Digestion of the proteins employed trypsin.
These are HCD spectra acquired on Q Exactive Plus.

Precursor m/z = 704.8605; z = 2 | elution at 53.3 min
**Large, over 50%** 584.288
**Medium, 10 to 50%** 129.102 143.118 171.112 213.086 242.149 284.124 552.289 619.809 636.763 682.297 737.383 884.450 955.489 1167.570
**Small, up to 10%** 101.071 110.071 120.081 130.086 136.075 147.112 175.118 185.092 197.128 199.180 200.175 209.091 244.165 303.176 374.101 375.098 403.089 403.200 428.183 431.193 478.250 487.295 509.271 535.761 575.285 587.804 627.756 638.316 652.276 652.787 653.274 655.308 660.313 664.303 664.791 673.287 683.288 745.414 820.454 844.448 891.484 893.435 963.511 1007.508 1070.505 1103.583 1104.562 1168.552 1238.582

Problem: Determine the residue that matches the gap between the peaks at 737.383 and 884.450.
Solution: Spacing 147.067 -> phenylalanine (F), residue mass 147.068.

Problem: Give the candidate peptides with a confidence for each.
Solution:
1. GLAPDAFVESM(+15.99)KK	99%

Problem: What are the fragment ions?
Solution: y10²⁺ = 584.288, b2 = 171.112, y10 = 1167.570, y11²⁺ = 619.809, a2 = 143.118, y10-CH4SO²⁺ = 552.289, y1-H2O = 129.102, int. APD = 284.124, b3 = 242.149, y6 = 737.383, y7 = 884.450, int. PD = 213.086, y8 = 955.489, y10-H2O²⁺ = 575.285, y1 = 147.112, y11-CH4SO²⁺ = 587.804, y5 = 638.316, y8²⁺ = 478.250, Imm-F = 120.081, y4 = 509.271, y7-CH4SO = 820.454, int. PD-CO = 185.092, int. PDAF = 431.193, y9²⁺ = 535.761, y1-NH3 = 130.086

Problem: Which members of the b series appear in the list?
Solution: b2 and b3.

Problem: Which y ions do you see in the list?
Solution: y1, y4, y5, y6, y7, y8, y9, y10 and y11.

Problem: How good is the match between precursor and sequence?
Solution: The calculated m/z is 704.8607, so the error is -0.3 ppm.

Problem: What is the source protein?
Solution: ATP citrate synthase (AXG93_1217s1090, A0A176VT24), residues 466 to 478; number of other genes with the same peptide: 1.